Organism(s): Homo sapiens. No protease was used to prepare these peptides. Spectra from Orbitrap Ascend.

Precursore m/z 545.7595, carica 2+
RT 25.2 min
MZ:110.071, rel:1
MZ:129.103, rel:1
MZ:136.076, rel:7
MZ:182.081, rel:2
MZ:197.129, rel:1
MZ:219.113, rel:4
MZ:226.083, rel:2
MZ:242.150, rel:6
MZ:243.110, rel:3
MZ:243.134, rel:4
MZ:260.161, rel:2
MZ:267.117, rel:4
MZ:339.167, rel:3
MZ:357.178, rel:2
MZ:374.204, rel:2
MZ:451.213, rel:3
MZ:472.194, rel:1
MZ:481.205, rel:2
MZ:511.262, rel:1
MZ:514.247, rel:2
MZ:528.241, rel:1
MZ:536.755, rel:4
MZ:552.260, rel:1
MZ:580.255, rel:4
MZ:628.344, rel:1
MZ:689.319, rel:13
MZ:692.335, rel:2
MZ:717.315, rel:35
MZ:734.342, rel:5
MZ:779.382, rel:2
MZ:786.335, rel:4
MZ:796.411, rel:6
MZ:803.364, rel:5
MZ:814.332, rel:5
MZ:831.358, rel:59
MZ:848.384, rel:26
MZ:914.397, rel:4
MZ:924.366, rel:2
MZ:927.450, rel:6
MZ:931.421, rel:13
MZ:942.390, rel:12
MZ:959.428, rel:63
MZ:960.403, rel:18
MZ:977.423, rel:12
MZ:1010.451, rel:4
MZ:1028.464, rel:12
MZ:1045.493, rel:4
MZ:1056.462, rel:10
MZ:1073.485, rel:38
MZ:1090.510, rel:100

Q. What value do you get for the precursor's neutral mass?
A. 1089.504 Da, found by subtracting 1.00728 from the m/z and multiplying the difference by 2.

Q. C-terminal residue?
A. Leucine or isoleucine, written L/I.

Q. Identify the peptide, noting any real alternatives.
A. YMREHNQL
Probability: 99%

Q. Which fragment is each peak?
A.
260.161	y2
374.204	y3
511.262	y4
796.411	y6
927.450	y7
451.213	b3
580.255	b4
717.315	b5
831.358	b6
242.150	y2-18
243.134	y2-17
357.178	y3-17
779.382	y6-17
814.332	b6-17
942.390	b7-17
267.117	a2
552.260	a4
689.319	a5
803.364	a6
536.755	prec-18(2+)
1090.510	prec
243.110	internal-NQ
110.071	immonium H
136.076	immonium Y

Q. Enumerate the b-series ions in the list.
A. b3, b4, b5 and b6.

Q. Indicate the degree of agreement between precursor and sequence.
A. Compared with the calculated m/z (545.7586), the error amounts to +1.7 ppm.